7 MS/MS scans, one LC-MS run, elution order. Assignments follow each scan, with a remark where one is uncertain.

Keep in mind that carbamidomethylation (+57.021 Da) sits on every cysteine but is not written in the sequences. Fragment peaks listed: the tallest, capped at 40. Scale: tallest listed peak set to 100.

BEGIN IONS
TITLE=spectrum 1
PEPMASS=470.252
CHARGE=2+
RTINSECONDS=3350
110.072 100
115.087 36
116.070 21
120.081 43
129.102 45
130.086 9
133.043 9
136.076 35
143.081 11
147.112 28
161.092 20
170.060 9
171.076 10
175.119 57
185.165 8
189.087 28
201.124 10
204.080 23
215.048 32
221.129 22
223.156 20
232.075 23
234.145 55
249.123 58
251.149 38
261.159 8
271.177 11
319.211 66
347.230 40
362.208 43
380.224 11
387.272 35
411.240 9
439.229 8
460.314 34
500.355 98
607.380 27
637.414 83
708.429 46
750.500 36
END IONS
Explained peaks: 147.112 -> y1 | 234.145 -> y2 | 347.230 -> y3 | 460.314 -> y4 | 607.380 -> y5 | 708.429 -> y6 | 232.075 -> b2 | 129.102 -> y1-H2O | 130.086 -> y1-NH3 | 204.080 -> a2 | 362.208 -> int. TFL | 120.081 -> F immonium | 133.043 -> C(cam) immonium
Putative peptide: ACTFLLSK
Est. probability: 99%

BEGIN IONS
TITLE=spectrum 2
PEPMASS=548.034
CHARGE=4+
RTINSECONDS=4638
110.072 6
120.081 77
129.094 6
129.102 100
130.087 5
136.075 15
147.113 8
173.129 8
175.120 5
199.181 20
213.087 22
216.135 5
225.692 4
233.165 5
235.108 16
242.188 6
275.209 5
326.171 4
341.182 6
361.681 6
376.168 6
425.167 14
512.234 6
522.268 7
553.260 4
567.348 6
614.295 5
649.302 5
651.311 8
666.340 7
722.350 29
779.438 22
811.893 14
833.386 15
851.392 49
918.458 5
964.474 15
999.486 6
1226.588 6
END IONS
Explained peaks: 147.113 -> y1 | 275.209 -> y2 | 522.268 -> y4 | 651.311 -> y5 | 722.350 -> y6 | 361.681 -> y6(2+) | 851.392 -> y7 | 964.474 -> y8 | 1226.588 -> y10 | 649.302 -> y11(2+) | 811.893 -> y14(2+) | 567.348 -> b5 | 779.438 -> b7 | 129.102 -> y1-H2O | 130.087 -> y1-NH3 | 833.386 -> y7-H2O | 199.181 -> a2 | 213.087 -> int. PD | 216.135 -> int. SK | 242.188 -> int. LK | 326.171 -> int. PDL | 341.182 -> int. KPD | 376.168 -> int. CSK | 425.167 -> int. PDPD | 512.234 -> int. PDLAD | 120.081 -> F immonium
Putative peptide: ILKPDPDLADFIEAECSKK
Est. probability: 99%

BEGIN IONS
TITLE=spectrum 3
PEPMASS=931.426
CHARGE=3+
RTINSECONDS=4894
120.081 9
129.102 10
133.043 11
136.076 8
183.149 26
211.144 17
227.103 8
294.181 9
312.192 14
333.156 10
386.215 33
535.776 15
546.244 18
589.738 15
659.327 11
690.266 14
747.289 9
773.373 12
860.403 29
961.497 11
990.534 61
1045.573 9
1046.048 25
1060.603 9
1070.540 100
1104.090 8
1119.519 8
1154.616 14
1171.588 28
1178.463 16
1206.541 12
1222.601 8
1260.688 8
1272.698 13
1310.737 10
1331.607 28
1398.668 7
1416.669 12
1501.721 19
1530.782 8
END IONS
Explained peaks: 386.215 -> y3 | 546.244 -> y4 | 659.327 -> y5 | 773.373 -> y6 | 860.403 -> y7 | 1070.540 -> y9 | 535.776 -> y9(2+) | 1171.588 -> y10 | 1331.607 -> y11 | 1501.721 -> y13 | 690.266 -> b6 | 747.289 -> b7 | 1178.463 -> b11 | 183.149 -> int. PL-CO | 211.144 -> int. PL | 294.181 -> int. TPL-H2O | 312.192 -> int. TPL | 133.043 -> C(cam) immonium | 136.076 -> Y immonium
Putative peptide: IACCGQGPYNGIGLCTPLSNLCPNR
Est. probability: 99%

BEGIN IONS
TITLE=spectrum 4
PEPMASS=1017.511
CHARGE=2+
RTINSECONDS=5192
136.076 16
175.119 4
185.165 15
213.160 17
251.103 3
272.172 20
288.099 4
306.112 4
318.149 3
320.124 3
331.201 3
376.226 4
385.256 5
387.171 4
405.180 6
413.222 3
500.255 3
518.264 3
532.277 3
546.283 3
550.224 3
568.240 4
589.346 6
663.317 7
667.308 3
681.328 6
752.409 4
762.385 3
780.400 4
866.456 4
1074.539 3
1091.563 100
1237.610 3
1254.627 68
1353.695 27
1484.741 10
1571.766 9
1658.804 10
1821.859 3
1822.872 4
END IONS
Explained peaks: 175.119 -> y1 | 272.172 -> y2 | 385.256 -> y3 | 589.346 -> y5 | 752.409 -> y6 | 866.456 -> y7 | 1091.563 -> y9 | 546.283 -> y9(2+) | 1254.627 -> y10 | 1353.695 -> y11 | 1484.741 -> y12 | 1571.766 -> y13 | 1658.804 -> y14 | 1821.859 -> y15 | 213.160 -> b2 | 376.226 -> b3 | 681.328 -> b6 | 780.400 -> b7 | 1074.539 -> y9-NH3 | 1237.610 -> y10-NH3 | 532.277 -> b5-H2O | 663.317 -> b6-H2O | 762.385 -> b7-H2O | 185.165 -> a2 | 251.103 -> int. YS | 288.099 -> int. SSM-H2O | 306.112 -> int. SSM | 318.149 -> int. SMV | 405.180 -> int. SSMV | 136.076 -> Y immonium | 1822.872 -> y15 13C
Putative peptide: VLYSSMVYPQNYGFIPR
Est. probability: 99%

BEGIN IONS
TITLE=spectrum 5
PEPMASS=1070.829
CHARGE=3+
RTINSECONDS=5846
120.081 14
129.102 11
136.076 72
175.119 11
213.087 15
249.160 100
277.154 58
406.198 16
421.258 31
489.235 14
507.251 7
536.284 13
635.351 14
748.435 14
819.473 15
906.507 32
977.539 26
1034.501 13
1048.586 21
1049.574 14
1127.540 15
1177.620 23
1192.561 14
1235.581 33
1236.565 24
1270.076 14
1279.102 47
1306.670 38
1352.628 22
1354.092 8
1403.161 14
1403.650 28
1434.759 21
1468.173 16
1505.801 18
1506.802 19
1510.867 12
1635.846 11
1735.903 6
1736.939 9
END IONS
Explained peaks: 175.119 -> y1 | 421.258 -> y3 | 536.284 -> y4 | 635.351 -> y5 | 748.435 -> y6 | 819.473 -> y7 | 906.507 -> y8 | 977.539 -> y9 | 1048.586 -> y10 | 1177.620 -> y11 | 1306.670 -> y12 | 1434.759 -> y13 | 1505.801 -> y14 | 1735.903 -> y16 | 1034.501 -> y19(2+) | 1127.540 -> y21(2+) | 1235.581 -> y23(2+) | 1279.102 -> y24(2+) | 1352.628 -> y25(2+) | 1403.161 -> y26(2+) | 277.154 -> b2 | 406.198 -> b3 | 507.251 -> b4 | 1270.076 -> y24-H2O(2+) | 489.235 -> b4-H2O | 249.160 -> a2 | 120.081 -> F immonium | 136.076 -> Y immonium | 1403.650 -> y26(2+) 13C | 1506.802 -> y14 13C
Putative peptide: YLETFSSEDASNMTEAKEEAASAIVDFVR
Est. probability: 99%

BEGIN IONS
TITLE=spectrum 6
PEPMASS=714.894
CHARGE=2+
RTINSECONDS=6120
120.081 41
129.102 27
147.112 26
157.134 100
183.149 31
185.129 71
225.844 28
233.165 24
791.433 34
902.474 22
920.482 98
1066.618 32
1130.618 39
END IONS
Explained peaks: 147.112 -> y1 | 791.433 -> y7 | 920.482 -> y8 | 1130.618 -> y10 | 185.129 -> b2 | 129.102 -> y1-H2O | 902.474 -> y8-H2O | 1066.618 -> y10-CH4SO | 157.134 -> a2
Putative peptide: AINPLELAM(ox)EALK
Est. probability: 90%

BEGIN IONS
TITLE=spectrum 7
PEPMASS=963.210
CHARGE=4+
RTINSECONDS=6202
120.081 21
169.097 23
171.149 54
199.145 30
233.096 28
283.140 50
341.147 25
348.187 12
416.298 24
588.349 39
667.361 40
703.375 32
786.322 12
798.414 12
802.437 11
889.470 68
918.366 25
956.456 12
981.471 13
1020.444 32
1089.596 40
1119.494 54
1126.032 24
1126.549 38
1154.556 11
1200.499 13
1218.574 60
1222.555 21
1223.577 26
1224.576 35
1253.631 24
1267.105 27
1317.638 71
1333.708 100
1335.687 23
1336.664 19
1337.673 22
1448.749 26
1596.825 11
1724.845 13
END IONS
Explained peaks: 416.298 -> y3 | 588.349 -> y5 | 703.375 -> y6 | 802.437 -> y7 | 889.470 -> y8 | 1089.596 -> y10 | 1333.708 -> y12 | 667.361 -> y12(2+) | 1448.749 -> y13 | 798.414 -> y14(2+) | 1724.845 -> y15 | 1126.032 -> y19(2+) | 1267.105 -> y22(2+) | 199.145 -> b2 | 1119.494 -> b10 | 1218.574 -> b11 | 1317.638 -> b12 | 1253.631 -> b12-CH4SO | 171.149 -> a2 | 169.097 -> int. PA | 283.140 -> int. PAN | 341.147 -> int. PDQ | 120.081 -> F immonium
Putative peptide: VVSFVGM(ox)HMDVVPANPDQWEFDPFSLSVDGDKLR
Est. probability: 55%
Could also be: VVSFVGMHM(ox)DVVPANPDQWEFDPFSLSVDGDKLR - 35%

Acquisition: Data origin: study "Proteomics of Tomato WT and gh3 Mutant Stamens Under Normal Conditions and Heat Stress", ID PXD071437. The sample originates from Solanum lycopersicum. Proteomes of tomato Micro-Tom wild type and gh3 mutant stamens are compared. Stamens from 10 mm buds were sampled under normal conditions and after 5 days of heat stress. The design tests genotype and heat effects. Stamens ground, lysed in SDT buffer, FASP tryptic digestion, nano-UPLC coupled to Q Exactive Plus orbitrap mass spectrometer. Experimental condition: strain: Micro-Tom; material: stamens from 10 mm floral buds. Proteins were cut into peptides with trypsin.